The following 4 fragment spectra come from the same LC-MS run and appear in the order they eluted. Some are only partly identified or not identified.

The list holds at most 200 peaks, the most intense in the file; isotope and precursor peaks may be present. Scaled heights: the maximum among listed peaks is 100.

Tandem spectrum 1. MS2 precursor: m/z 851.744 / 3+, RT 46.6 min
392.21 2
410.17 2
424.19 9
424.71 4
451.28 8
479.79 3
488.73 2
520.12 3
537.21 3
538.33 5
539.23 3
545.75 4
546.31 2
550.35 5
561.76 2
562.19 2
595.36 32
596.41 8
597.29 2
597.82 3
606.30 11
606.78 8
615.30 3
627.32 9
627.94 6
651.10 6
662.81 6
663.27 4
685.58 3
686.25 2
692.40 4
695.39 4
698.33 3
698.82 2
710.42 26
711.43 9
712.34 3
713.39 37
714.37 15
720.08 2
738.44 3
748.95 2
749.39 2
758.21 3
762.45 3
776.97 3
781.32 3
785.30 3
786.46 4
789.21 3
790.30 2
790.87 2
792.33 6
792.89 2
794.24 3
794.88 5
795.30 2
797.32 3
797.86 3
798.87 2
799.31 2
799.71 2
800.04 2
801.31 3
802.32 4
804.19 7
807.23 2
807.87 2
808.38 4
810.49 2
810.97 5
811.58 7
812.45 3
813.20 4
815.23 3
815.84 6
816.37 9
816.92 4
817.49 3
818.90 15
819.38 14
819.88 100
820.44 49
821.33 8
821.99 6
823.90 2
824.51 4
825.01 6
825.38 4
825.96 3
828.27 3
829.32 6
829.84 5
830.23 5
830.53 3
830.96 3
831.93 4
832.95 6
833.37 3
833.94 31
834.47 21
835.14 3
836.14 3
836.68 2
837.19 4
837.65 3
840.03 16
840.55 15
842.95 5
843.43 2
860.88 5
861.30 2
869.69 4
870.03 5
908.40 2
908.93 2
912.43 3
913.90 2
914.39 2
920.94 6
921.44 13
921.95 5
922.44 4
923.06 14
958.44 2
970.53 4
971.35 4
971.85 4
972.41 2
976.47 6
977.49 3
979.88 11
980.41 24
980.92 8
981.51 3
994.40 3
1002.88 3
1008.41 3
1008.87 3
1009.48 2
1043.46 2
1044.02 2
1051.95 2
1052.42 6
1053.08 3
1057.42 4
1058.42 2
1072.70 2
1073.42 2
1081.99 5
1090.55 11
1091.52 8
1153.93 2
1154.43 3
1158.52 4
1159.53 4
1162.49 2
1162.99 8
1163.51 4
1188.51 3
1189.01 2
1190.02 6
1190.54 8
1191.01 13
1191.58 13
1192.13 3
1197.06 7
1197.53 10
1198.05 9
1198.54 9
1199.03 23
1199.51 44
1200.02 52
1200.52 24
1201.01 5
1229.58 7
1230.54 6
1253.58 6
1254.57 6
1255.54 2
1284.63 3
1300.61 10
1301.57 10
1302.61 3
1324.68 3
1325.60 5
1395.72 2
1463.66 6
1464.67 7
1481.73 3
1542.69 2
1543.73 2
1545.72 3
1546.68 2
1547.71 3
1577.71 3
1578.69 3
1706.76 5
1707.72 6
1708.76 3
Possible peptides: {"[TMTpro]-SGTYPC[Carbamidomethyl]STAAYNEHDGSK[TMTpro]": "high"}
Molecular formula: C96[13C]14H167N25[15N]4O38S
Annotation: b1 392.21, y5^2 424.19, y1 451.28, y2 538.33, b3 550.35, y3 595.36, y3+i 596.41, b9-H2O^2 606.30, y8^2 627.32, y4 710.42, y4+i 711.43, b4 713.39, b4+i 714.37, b5 810.49, b6 970.53, y6 976.47, y6+i 977.49, b15^2 980.41, b7 1057.42, b7+i 1058.42, y7 1090.55, y7+i 1091.52, b8 1158.52, b9 1229.58, b9+i 1230.54, y8 1253.58, y8+i 1254.57, b10 1300.61, b10+i 1301.57, y9 1324.68, y10 1395.72, b11 1463.66, b11+i 1464.67, b12 1577.71, b12+i 1578.69, b13 1706.76, b13+i 1707.72

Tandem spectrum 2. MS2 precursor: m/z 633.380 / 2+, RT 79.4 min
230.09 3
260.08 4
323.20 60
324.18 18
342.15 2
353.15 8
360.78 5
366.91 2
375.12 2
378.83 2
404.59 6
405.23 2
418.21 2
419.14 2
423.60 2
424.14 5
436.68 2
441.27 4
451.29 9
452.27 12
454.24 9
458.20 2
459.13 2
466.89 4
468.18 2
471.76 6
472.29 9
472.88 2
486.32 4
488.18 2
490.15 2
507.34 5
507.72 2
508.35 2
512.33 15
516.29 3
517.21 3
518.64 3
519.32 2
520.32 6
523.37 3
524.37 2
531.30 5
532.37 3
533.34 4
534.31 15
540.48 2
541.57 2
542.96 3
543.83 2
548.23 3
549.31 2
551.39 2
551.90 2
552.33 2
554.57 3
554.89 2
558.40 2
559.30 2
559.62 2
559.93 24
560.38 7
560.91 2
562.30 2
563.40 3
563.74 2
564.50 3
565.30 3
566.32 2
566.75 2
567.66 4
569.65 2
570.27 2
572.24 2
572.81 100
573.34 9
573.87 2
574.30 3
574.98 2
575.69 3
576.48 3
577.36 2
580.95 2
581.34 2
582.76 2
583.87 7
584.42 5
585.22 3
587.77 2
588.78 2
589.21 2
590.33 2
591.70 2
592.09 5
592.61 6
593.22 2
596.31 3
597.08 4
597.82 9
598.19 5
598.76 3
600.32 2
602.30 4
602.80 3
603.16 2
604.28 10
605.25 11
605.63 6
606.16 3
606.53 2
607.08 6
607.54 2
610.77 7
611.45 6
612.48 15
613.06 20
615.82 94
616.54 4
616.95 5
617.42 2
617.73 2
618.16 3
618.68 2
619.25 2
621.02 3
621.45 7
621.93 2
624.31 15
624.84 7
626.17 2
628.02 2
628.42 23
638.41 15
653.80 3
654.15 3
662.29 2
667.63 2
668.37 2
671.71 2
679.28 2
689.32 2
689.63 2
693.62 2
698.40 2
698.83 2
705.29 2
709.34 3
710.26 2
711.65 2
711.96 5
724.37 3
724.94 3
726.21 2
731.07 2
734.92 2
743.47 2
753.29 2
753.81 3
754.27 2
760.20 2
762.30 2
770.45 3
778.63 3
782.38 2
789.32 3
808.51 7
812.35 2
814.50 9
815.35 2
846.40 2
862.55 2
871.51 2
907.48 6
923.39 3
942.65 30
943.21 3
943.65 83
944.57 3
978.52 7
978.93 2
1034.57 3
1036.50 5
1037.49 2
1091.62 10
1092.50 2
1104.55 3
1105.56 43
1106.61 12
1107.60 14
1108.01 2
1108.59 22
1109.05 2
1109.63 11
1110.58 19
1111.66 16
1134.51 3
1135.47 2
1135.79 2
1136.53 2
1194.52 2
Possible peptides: {"[TMTpro]-FADAVVALR": "fairly high"}
Molecular formula: C52[13C]7H97N13[15N]2O15
Annotation: b1 452.27, y4 458.20, b2 523.37, parent-H2O^2 624.31, y6 628.42, b3 638.41, b4 709.34, b4+i 710.26, y7 743.47, b5 808.51, y8 814.50, y8+i 815.35, b6 907.48, b7 978.52, b8 1091.62, b8+i 1092.50

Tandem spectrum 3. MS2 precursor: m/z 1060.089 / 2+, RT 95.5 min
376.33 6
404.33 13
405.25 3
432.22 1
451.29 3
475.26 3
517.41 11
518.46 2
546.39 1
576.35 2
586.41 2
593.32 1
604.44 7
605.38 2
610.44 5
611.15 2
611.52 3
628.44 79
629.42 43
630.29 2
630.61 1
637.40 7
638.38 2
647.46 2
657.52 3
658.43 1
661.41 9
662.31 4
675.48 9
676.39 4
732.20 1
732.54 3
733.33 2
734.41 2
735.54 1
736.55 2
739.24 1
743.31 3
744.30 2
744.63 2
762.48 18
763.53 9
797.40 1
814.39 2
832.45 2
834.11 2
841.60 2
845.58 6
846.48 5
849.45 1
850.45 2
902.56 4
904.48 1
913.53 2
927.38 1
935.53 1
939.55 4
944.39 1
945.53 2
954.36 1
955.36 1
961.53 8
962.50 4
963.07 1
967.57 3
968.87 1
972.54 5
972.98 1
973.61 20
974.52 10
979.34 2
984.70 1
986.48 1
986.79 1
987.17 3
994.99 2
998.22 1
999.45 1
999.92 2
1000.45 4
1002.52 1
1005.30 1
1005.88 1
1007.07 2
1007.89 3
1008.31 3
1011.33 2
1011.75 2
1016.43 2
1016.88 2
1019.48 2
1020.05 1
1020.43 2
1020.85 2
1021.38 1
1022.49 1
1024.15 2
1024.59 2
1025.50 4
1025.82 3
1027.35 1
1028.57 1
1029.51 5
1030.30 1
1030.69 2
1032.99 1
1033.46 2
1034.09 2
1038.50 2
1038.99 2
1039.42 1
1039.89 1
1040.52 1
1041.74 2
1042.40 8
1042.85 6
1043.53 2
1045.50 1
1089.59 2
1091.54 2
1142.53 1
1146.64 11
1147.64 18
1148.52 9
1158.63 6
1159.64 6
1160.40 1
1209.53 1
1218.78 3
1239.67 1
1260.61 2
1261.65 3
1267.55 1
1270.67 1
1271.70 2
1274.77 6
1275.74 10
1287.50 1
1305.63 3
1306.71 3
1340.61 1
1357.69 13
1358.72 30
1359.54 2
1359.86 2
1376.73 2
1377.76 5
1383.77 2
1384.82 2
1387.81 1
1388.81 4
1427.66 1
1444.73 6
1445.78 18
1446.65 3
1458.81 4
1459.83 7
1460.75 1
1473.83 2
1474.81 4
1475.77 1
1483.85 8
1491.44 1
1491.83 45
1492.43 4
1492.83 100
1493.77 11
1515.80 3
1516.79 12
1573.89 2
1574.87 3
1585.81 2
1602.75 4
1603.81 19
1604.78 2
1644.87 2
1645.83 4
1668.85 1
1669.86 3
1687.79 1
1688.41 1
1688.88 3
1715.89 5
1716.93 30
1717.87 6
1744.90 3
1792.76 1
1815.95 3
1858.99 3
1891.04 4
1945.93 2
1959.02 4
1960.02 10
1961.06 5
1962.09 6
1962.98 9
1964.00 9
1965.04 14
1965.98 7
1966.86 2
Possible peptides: {"[TMTpro]-VLSASPLGEFADPVGLSR": "high"}
Molecular formula: C89[13C]7H156N22[15N]2O29
Annotation: a1 376.33, b1 404.33, b1+i 405.25, b2 517.41, b2+i 518.46, b3 604.44, b3+i 605.38, y6-H2O 610.44, y6 628.44, y6+i 629.42, b4-H2O 657.52, b4-H2O+i 658.43, b4 675.48, b4+i 676.39, y7 743.31, y7+i 744.30, b5 762.48, b5+i 763.53, y9 961.53, y9+i 962.50, b8-H2O 1011.75, y11 1147.64, y11+i 1148.52, b9 1158.63, y12 1260.61, y13 1357.69, b11-H2O 1358.72, b11-H2O+i 1359.54, y14 1444.73, b12-H2O 1473.83, b12 1491.83, y15 1515.80, y16-NH3 1585.81, b14-H2O 1669.86, y17 1715.89, b15 1744.90

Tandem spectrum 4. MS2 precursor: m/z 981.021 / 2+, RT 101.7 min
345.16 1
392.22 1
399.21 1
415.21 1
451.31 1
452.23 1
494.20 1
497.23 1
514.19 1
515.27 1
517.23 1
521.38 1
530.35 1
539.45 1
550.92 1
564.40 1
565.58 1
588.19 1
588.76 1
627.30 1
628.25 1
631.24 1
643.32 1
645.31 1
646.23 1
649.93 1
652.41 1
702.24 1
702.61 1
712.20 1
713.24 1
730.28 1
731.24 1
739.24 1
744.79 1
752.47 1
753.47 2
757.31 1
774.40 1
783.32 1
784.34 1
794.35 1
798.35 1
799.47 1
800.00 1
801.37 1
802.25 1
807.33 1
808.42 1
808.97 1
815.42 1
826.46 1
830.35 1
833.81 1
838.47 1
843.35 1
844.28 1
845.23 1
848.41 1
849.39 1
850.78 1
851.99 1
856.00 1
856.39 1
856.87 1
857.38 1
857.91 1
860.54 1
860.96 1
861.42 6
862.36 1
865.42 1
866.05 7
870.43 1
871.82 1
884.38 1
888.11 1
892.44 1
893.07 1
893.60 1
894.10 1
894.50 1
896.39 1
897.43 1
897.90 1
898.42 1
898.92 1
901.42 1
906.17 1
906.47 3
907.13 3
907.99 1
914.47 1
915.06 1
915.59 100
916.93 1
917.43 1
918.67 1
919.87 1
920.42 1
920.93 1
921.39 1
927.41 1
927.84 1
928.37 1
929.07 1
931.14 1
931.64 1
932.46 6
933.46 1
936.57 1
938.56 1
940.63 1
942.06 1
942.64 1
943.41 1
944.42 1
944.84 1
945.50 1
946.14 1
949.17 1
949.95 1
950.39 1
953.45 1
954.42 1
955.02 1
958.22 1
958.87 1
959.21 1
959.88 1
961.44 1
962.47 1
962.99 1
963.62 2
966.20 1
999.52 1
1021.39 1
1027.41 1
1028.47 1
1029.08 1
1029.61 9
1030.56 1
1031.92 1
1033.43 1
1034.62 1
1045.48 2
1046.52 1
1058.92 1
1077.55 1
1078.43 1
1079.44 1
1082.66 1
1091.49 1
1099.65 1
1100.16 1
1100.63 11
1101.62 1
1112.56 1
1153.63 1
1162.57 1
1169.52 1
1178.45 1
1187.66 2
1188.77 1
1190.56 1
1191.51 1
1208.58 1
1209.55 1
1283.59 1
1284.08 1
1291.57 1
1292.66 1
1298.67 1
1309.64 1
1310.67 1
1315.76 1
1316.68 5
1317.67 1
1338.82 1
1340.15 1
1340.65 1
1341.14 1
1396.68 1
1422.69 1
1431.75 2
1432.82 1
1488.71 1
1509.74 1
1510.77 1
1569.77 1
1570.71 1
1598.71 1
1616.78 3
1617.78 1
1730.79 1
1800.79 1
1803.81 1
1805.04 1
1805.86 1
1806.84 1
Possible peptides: {"[TMTpro]-FLSFAELPEETAFR": "low"}
Annotation: -

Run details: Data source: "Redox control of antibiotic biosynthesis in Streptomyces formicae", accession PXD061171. Sample from Streptomyces formicae. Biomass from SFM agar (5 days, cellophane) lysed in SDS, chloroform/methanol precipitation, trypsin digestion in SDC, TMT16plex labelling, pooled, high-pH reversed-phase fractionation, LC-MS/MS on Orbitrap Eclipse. Conditions of this sample: material: whole-cell biomass; medium: SFM agar; time: 5 days growth. Protease: trypsin. Precursors were fragmented using CID; instrument: Orbitrap Eclipse. Fragments were measured at unit resolution, so match them within 0.5 m/z.